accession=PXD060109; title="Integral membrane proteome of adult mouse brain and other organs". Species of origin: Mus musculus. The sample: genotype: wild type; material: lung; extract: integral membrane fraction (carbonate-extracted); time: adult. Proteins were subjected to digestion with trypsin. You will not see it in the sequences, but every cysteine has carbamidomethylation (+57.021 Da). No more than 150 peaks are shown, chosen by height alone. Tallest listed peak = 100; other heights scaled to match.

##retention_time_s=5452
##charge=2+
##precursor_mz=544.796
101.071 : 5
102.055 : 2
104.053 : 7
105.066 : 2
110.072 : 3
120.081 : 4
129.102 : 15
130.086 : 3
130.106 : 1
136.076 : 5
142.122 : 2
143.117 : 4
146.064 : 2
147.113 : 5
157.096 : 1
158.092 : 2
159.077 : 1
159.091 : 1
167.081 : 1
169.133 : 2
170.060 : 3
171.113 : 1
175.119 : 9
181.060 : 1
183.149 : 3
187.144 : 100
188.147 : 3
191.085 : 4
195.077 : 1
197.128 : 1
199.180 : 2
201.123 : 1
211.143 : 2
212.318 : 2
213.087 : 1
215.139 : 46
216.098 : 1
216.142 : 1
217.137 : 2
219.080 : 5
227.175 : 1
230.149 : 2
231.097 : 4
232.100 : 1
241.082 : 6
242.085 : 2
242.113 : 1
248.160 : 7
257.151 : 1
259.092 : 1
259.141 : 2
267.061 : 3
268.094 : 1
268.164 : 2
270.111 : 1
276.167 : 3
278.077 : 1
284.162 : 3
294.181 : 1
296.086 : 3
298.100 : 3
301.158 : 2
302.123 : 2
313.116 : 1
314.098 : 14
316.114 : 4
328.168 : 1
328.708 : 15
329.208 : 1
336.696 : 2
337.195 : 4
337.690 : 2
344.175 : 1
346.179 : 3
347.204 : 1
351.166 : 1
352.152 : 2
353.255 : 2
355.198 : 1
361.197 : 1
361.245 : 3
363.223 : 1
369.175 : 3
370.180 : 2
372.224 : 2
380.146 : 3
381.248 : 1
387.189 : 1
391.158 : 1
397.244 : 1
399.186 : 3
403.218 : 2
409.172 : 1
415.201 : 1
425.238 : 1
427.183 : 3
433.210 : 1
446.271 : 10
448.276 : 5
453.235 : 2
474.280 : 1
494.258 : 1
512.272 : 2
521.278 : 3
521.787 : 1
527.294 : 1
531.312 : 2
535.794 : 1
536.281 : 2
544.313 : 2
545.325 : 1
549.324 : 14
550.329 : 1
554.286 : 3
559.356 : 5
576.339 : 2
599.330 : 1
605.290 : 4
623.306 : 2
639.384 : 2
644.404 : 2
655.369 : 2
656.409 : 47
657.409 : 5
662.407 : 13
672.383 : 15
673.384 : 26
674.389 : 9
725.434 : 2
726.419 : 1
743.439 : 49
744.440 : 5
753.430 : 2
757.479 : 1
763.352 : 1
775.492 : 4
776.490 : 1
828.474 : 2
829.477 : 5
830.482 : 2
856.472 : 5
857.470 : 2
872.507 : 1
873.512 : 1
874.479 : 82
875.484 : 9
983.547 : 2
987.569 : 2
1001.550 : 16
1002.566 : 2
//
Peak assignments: 147.113 [y1 +K] | 248.160 [y2 +T] | 361.245 [y3 +L] | 448.276 [y4 +S] | 549.324 [y5 +T] | 662.407 [y6 +L] | 775.492 [y7 +L] | 1001.550 [y9 +Q[Ammonia-loss]D] | 314.098 [b3 +SQ[Ammonia-loss]D] | 427.183 [b4 +L] | 129.102 [y1-H2O] | 130.086 [y1-NH3] | 230.149 [y2-H2O] | 531.312 [y5-H2O] | 757.479 [y7-H2O] | 872.507 [y8-H2O] | 983.547 [y9-H2O] | 181.060 [b2-H2O] | 296.086 [b3-H2O] | 409.172 [b4-H2O] | 623.306 [b6-H2O] | 399.186 [a4] | 535.794 [p-H2O++] | 536.281 [p-NH3++] | 130.106 [y1-H2O M+1] | 550.329 [y5 M+1] | 776.490 [y7 M+1] | 873.512 [y8-H2O M+1]
Possible peptides:
#1 SQ[Ammonia-loss]DLLTSLTK (35%)
Observed mass: 1087.577 Da